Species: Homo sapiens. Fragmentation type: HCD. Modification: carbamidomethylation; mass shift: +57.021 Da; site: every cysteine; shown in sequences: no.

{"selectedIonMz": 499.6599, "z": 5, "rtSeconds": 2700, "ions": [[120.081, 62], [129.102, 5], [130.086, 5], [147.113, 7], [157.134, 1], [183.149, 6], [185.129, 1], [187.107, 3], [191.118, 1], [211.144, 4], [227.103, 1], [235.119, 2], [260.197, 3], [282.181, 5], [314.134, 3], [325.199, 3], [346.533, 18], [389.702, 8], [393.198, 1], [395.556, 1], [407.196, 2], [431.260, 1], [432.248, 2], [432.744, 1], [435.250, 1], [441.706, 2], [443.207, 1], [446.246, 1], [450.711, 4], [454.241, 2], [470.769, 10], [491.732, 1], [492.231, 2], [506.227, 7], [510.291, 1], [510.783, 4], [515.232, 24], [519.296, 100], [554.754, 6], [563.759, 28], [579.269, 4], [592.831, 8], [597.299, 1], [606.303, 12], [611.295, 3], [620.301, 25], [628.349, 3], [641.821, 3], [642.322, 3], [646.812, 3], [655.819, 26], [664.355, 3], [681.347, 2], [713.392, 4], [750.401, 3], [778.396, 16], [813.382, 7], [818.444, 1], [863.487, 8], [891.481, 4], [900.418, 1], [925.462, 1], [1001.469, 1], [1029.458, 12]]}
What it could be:
1. GSFMRPHSEPLAFPARPGGAGNIK	0.99
Modified residues: none; Calculated monoisotopic mass: 2493.2699 Da; Bond coverage: 14 of 23; Precursor neutral mass: 2493.263 Da
Peak annotations: Imm-F 120.081; y1-H2O 129.102; y1-NH3 130.086; y1 147.113; internal LA-CO 157.134; internal PL-CO 183.149; internal LA 185.129; internal PL 211.144; internal EP 227.103; internal PH 235.119; y2 260.197; internal PLA 282.181; internal SEP 314.134; internal PAR 325.199; y11(3+) 346.533; y12(3+) 395.556; b7(2+) 407.196; y4 431.260; y9(2+) 435.250; b8-H2O(2+) 441.706; b8(2+) 450.711; y10(2+) 470.769; b9-H2O(2+) 506.227; y11-NH3(2+) 510.783; b9(2+) 515.232; y11(2+) 519.296; b10-H2O(2+) 554.754; b10(2+) 563.759; b5 579.269; y12(2+) 592.831; b11-H2O(2+) 611.295; b11(2+) 620.301; y13(2+) 628.349; b12-H2O(2+) 646.812; b12(2+) 655.819; y8 713.392; b7 813.382; b8 900.418; a9 1001.469; b9 1029.458